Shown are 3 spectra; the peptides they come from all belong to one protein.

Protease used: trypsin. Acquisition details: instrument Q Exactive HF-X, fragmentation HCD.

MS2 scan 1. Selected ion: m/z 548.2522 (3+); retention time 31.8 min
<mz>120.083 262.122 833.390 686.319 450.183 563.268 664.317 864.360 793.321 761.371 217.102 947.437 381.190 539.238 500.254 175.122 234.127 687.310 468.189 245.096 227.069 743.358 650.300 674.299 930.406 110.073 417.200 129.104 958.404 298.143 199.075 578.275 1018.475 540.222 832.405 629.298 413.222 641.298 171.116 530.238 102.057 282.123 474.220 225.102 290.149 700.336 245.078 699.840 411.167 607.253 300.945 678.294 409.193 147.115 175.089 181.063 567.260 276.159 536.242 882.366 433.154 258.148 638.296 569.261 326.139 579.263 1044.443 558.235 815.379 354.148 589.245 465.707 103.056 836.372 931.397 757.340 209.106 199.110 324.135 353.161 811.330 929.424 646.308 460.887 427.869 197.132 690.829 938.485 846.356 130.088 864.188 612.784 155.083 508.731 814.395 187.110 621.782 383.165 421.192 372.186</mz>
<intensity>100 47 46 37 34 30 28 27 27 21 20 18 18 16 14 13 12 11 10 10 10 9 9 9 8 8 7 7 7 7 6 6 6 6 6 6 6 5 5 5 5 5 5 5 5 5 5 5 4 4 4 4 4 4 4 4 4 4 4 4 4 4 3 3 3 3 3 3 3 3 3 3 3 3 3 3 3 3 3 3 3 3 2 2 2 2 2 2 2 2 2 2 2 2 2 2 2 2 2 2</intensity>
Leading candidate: EDVGSHADAPTLC(+57.02)DR
Confidence in the match: very strong, 99%
Ions assigned: 102.057 [a1], 110.073 [Imm-H], 171.116 [int. PT-CO], 175.122 [y1], 199.110 [int. PT], 209.106 [int. HA], 225.102 [int. SH], 227.069 [b2-H2O], 245.078 [b2], 282.123 [int. GSH], 290.149 [y2], 324.135 [int. HAD], 326.139 [b3-H2O], 353.161 [int. GSHA], 372.186 [y6-H2O^2], 381.190 [y6^2], 383.165 [b4-H2O], 411.167 [int. SHAD], 433.154 [y3-NH3], 450.183 [y3], 465.707 [y8-NH3^2], 474.220 [y8^2], 563.268 [y4], 569.261 [y10-H2O^2], 578.275 [y10^2], 607.253 [b6-H2O], 612.784 [y11-H2O^2], 621.782 [y11^2], 641.298 [y12-H2O^2], 646.308 [y5-H2O], 650.300 [y12^2], 664.317 [y5], 678.294 [b7-H2O], 690.829 [y13-H2O^2], 699.840 [y13^2], 700.336 [y13^2+i], 743.358 [y6-H2O], 757.340 [y14^2], 761.371 [y6], 793.321 [b8-H2O], 811.330 [b8], 814.395 [y7-H2O], 815.379 [y7-NH3], 832.405 [y7], 864.360 [b9-H2O], 882.366 [b9], 929.424 [y8-H2O], 930.406 [y8-NH3], 947.437 [y8], 1018.475 [y9]
Probably co-isolated: FNFGESHEK (2+, m/z 547.76): 147.115 [y1], 262.122 [b2], 276.159 [y2], 409.193 [b3], 413.222 [y3], 500.254 [y4], 629.298 [y5], 686.319 [y6], 833.390 [y7]

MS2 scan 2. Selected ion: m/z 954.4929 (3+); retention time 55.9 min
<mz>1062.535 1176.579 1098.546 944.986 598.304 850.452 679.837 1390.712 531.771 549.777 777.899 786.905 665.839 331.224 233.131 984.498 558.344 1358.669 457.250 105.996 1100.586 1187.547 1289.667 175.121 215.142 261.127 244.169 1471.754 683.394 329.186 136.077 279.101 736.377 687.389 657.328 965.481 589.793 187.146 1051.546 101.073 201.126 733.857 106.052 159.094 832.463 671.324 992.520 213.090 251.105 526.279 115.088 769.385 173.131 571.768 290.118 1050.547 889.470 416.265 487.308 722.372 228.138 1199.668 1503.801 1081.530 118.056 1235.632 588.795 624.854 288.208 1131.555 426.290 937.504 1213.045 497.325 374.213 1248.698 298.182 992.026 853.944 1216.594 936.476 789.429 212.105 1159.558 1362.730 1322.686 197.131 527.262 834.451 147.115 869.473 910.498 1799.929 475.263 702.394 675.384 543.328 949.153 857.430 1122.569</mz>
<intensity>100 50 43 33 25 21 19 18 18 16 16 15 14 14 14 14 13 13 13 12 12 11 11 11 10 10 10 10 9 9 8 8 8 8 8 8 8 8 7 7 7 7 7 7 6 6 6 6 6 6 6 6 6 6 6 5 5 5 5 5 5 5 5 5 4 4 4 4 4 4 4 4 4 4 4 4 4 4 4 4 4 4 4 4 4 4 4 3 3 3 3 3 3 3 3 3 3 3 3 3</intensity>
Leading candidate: RLGVAGEWDNPYITLNPDYEAAQIR
Confidence in the match: very strong, 99%
Ions assigned: 101.073 [Imm-Q], 136.077 [Imm-Y], 159.094 [Imm-W], 175.121 [y1], 187.146 [int. IT-CO], 197.131 [int. IT-H2O], 212.105 [int. NP], 213.090 [int. PD], 215.142 [int. IT], 228.138 [int. LN], 233.131 [int. PY-CO], 251.105 [int. DY-CO], 261.127 [int. PY], 279.101 [int. DY], 288.208 [y2], 329.186 [int. TLN], 374.213 [int. PYI], 416.265 [y3], 426.290 [b4], 475.263 [int. PYIT], 487.308 [y4], 497.325 [b5], 531.771 [y9^2], 549.777 [b10^2], 558.344 [y5], 588.795 [y10^2], 589.793 [b11-NH3^2], 598.304 [b11^2], 671.324 [b12-NH3^2], 679.837 [b12^2], 683.394 [b7], 687.389 [y6], 702.394 [int. PYITLN], 736.377 [b13^2], 777.899 [b14-H2O^2], 786.905 [b14^2], 850.452 [y7], 869.473 [b8], 965.481 [y8], 984.498 [b9], 1062.535 [y9], 1081.530 [y18-NH3^2], 1098.546 [b10], 1159.558 [y10-NH3], 1176.579 [y10], 1289.667 [y11], 1358.669 [b12], 1390.712 [y12], 1471.754 [b13], 1503.801 [y13], 1799.929 [b16]

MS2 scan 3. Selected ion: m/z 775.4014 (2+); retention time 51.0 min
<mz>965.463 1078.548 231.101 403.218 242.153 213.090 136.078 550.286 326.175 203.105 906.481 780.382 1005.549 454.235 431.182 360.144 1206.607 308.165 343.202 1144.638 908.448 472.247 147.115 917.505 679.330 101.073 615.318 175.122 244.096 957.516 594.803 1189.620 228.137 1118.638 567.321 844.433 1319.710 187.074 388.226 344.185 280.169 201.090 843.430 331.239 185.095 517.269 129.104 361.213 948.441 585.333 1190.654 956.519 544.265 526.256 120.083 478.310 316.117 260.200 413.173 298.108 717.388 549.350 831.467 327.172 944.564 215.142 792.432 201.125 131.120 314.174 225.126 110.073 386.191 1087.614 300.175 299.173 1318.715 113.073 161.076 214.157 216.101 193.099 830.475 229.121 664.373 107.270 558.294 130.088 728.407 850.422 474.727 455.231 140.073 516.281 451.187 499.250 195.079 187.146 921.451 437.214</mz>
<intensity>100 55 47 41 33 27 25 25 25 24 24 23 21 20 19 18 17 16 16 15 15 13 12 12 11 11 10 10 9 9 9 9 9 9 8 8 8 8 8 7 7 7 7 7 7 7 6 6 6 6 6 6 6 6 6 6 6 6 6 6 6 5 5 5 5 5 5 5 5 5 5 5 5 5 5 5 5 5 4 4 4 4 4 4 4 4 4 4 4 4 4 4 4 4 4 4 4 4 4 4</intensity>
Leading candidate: ETLQLGQTEFPMR
Confidence in the match: very strong, 99%
Ions assigned: 101.073 [Imm-Q], 120.083 [Imm-F], 175.122 [y1], 187.146 [int. TL-CO], 203.105 [a2], 213.090 [b2-H2O], 214.157 [int. LQ-CO], 215.142 [int. TL], 231.101 [b2], 242.153 [int. LQ], 299.173 [int. QLG], 326.175 [b3-H2O], 343.202 [int. TLQ], 344.185 [b3], 386.191 [y3-NH3], 403.218 [y3], 454.235 [b4-H2O], 472.247 [b4], 474.727 [y8-NH3^2], 550.286 [y4], 567.321 [b5-H2O], 585.333 [b5], 594.803 [y10-H2O^2], 679.330 [y5], 780.382 [y6], 908.448 [y7], 948.441 [y8-NH3], 965.463 [y8], 1078.548 [y9], 1206.607 [y10], 1319.710 [y11]

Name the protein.
Isoleucine--tRNA ligase (ileS, A0AAW9KAK8, Carnobacterium maltaromaticum).

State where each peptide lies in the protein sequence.
ETLQLGQTEFPMR (5-17), RLGVAGEWDNPYITLNPDYEAAQIR (141-165), EDVGSHADAPTLCDR (895-909).

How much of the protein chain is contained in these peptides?
The sequence coverage is 53 of 927 residues, equal to 6%.